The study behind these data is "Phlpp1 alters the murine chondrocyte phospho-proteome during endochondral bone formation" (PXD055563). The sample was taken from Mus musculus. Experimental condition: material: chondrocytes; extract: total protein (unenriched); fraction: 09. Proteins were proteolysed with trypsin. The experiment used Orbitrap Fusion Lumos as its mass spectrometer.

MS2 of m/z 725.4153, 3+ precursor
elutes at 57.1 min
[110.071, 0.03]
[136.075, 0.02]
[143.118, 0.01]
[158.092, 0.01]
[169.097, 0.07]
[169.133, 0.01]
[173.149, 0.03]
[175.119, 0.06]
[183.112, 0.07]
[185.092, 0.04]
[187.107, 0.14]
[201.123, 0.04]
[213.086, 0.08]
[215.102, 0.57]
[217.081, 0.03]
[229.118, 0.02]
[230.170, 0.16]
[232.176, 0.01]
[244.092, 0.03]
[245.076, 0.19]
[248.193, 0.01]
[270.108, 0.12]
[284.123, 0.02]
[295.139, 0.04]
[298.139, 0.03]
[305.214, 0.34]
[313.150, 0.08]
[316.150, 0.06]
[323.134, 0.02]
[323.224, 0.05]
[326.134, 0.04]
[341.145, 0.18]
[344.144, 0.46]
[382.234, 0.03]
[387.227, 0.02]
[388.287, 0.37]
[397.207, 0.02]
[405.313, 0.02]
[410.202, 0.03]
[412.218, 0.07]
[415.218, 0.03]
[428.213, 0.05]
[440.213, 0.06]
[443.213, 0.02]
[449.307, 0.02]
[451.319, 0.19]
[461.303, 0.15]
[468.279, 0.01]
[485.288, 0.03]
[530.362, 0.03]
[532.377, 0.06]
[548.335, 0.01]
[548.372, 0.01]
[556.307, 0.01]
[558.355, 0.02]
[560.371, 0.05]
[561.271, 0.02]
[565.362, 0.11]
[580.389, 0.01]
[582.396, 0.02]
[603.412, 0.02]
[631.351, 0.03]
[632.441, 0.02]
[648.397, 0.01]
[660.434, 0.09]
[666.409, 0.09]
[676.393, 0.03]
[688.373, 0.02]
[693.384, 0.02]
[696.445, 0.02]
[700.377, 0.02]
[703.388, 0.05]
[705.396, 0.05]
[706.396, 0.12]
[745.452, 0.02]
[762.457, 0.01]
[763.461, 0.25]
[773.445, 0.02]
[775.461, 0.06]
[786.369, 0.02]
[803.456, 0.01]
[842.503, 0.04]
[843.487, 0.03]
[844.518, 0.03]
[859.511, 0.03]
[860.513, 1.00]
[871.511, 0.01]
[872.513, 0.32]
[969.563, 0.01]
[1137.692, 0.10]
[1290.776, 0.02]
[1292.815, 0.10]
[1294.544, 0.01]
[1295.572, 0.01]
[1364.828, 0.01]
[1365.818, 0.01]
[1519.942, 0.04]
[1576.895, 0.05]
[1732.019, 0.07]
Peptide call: VDEVPDGAVK(+304.21)PPTNK(+304.21)
Probability: 99%
Runners-up: none found
Monoisotopic mass: 2173.2240 Da | Backbone bonds with an ion: 11 of 14 | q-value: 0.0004 | Protein's organism: Mus musculus | Order taken from the database: V1-D2, P5-D6, G7-A8
Explained peaks:
- 185.092: int. PD-CO
- 187.107: a2
- 201.123: int. EV-CO
- 213.086: int. PD
- 215.102: b2
- 217.081: int. DE-CO
- 229.118: int. EV
- 244.092: int. DGA
- 245.076: int. DE
- 270.108: int. PDG
- 295.139: int. PTN-H2O
- 305.214: intact tag
- 313.150: int. PTN
- 316.150: a3
- 326.134: b3-H2O
- 341.145: int. PDGA
- 344.144: b3
- 382.234: y4++
- 410.202: int. PPTN
- 415.218: a4
- 440.213: int. PDGAV
- 443.213: b4
- 451.319: y1
- 530.362: int. K(+304.21)P
- 532.377: int. VK(+304.21)
- 548.335: y2-NH3
- 565.362: y2
- 603.412: int. AVK(+304.21)
- 648.397: y3-H2O
- 660.434: int. GAVK(+304.21)
- 666.409: y3
- 696.445: y7++
- 706.396: b11++
- 745.452: y4-H2O
- 763.461: y4
- 842.503: y5-H2O
- 843.487: y5-NH3
- 860.513: y5
- 872.513: int. PDGAVK(+304.21)
- 1292.815: y6
- 1519.942: y9
- 1732.019: y11